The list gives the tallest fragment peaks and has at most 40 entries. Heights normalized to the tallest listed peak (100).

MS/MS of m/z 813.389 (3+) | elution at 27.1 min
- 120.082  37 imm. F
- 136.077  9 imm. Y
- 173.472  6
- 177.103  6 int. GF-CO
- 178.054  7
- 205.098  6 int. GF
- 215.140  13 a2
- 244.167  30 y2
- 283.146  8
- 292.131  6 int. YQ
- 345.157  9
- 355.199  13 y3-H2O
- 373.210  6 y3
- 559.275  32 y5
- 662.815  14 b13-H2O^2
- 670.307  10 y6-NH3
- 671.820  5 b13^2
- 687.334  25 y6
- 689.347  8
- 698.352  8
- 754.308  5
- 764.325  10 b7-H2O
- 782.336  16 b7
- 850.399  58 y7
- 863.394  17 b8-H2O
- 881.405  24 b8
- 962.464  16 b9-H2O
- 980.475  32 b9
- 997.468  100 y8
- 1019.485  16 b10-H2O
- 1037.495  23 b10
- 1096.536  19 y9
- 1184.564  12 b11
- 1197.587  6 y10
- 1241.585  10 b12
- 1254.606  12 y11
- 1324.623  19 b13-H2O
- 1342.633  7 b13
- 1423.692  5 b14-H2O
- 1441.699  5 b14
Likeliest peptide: ELGESHEVVGFGTVFYQGEEPK (prob. 99%)
Modifications: none; Theoretical neutral mass: 2437.1438 Da; Bonds covered: 13 of 21; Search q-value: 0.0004; Protein: PPC domain-containing protein (KsCSTR_41640, Q1PXL8); Protein positions: 68-89; Observed mass: 2437.145 Da

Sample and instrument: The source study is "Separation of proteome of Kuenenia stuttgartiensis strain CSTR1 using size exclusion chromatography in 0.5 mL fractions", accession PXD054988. The biological material was derived from Candidatus Kuenenia stuttgartensis. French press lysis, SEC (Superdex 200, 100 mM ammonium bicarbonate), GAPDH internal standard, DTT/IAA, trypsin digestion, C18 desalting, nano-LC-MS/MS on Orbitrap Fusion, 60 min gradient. Sample conditions: run type: fraction series; strain: CSTR1; material: cell extract; extract: size exclusion fraction F18 (0.5 mL); fraction: F18. Digestion: trypsin. Precursors were fragmented using HCD; instrument: Orbitrap Fusion.